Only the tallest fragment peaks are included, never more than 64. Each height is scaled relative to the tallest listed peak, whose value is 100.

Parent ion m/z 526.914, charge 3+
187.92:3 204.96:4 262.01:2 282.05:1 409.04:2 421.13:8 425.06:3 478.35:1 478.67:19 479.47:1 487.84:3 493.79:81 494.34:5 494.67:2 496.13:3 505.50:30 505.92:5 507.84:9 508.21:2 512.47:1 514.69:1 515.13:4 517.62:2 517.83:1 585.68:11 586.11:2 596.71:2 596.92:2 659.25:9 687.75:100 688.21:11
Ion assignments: 421.13 = y6²⁺ | 478.67 = y7²⁺ | 585.68 = y9²⁺ | 659.25 = y10²⁺ | 687.75 = y11²⁺ | 507.84 = y12³⁺ | 204.96 = b2 | 409.04 = b4 | 496.13 = a5
ID: GM[Oxidation]GFDVDYDFLKR
Conf.: 0.99
Measured neutral mass: 1577.720 Da | Residues whose order the peaks leave open: D5-V6, Y8-R13

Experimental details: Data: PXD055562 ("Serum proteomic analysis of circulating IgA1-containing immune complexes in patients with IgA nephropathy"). Source species: Homo sapiens. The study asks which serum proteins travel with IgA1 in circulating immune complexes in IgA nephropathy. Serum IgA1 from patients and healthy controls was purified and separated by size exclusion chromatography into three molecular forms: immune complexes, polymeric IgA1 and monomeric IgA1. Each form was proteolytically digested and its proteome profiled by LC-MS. The proteins had been digested by trypsin. For these measurements the instrument was LTQ Orbitrap Velos and fragmentation was done by CID. Fragment masses are of low resolution, good to about 0.5 m/z.